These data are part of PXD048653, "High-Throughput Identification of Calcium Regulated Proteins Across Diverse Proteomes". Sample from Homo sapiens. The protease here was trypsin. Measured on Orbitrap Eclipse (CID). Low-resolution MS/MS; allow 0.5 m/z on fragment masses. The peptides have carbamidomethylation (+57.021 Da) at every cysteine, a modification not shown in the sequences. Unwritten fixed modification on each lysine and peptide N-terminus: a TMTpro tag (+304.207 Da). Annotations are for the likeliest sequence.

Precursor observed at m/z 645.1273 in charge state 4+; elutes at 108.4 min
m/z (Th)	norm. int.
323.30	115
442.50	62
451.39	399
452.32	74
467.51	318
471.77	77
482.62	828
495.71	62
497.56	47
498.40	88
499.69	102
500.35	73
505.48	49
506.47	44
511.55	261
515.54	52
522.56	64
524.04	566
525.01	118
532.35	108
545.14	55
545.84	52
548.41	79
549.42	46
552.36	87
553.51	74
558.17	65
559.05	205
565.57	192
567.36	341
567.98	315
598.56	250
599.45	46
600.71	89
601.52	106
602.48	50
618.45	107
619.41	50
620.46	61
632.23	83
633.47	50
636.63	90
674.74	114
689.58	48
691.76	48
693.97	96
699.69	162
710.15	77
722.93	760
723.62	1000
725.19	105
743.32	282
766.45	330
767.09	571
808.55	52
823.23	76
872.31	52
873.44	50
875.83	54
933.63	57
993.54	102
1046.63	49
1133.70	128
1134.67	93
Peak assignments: 442.50 = y2++ | 451.39 = y1 | 452.32 = y1 isotope | 467.51 = b6++ | 482.62 = y7+++ | 505.48 = b2 | 511.55 = y8+++ | 524.04 = b7++ | 565.57 = y4++ | 567.36 = b8++ | 618.45 = b3 | 619.41 = b3 isotope | 674.74 = y6++ | 689.58 = b10++ | 722.93 = y7++ | 725.19 = b11++ or y14+++ | 766.45 = y8++ | 823.23 = y9++ | 933.63 = b6 | 1046.63 = b7 | 1133.70 = b8 | 1134.67 = b8 isotope
Candidate: TVLSNNLSPFAMDKK, almost certain, 99%
Chemical formula: C97[13C]21H196N22[15N]6O32S; Calculated monoisotopic mass: 2576.4818 Da; Error: -0.7 ppm; Explained intensity: 49%; Cleavages seen: 10 of 14; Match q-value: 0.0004; Measured neutral mass: 2576.480 Da